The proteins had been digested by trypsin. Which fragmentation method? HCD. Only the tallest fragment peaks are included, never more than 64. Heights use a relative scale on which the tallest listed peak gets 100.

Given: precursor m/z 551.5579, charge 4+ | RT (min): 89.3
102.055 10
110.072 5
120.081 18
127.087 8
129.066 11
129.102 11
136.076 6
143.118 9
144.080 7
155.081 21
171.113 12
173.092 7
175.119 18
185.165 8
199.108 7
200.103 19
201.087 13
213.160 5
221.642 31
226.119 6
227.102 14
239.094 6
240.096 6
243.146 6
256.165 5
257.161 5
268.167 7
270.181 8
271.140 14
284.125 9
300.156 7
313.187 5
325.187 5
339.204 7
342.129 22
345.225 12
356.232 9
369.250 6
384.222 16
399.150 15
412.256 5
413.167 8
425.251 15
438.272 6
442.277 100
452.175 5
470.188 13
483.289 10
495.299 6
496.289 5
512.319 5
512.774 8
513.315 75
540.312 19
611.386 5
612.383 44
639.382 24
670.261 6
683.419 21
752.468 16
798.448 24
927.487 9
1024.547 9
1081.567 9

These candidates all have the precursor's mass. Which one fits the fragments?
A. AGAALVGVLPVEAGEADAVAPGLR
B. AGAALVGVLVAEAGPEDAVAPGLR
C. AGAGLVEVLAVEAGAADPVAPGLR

B.

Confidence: 99%
Matched peaks: 102.055 -> E immonium, 127.087 -> GP-CO internal, 129.066 -> b2+, 143.118 -> VA-CO internal, 155.081 -> GP internal, 171.113 -> VA internal, 173.092 -> AE-CO internal, 175.119 -> y1+, 185.165 -> LV-CO internal, 199.108 -> PE-CO internal, 200.103 -> b3+, 201.087 -> AE internal, 213.160 -> LV internal, 221.642 -> y4++, 226.119 -> AGP internal, 227.102 -> PE internal, 243.146 -> a4+, 256.165 -> AAL internal, 257.161 -> y5++, 268.167 -> VAP internal, 270.181 -> LVG internal, 271.140 -> b4+, 284.125 -> GPE internal, 300.156 -> VAE internal, 313.187 -> GAAL internal, 325.187 -> VAPG internal, 339.204 -> AVAP internal, 342.129 -> PED internal, 345.225 -> y3+, 356.232 -> a5+, 369.250 -> LVGV internal, 384.222 -> b5+, 399.150 -> GPED internal, 413.167 -> PEDA internal, 425.251 -> y4-NH3+, 442.277 -> y4+, 483.289 -> b6+, 496.289 -> y5-NH3+, 512.319 -> a7+, 512.774 -> y10++, 513.315 -> y5+, 540.312 -> b7+, 611.386 -> a8+, 612.383 -> y6+, 639.382 -> b8+, 683.419 -> y7+, 752.468 -> b9+, 798.448 -> y8+, 927.487 -> y9+, 1024.547 -> y10+, 1081.567 -> y11+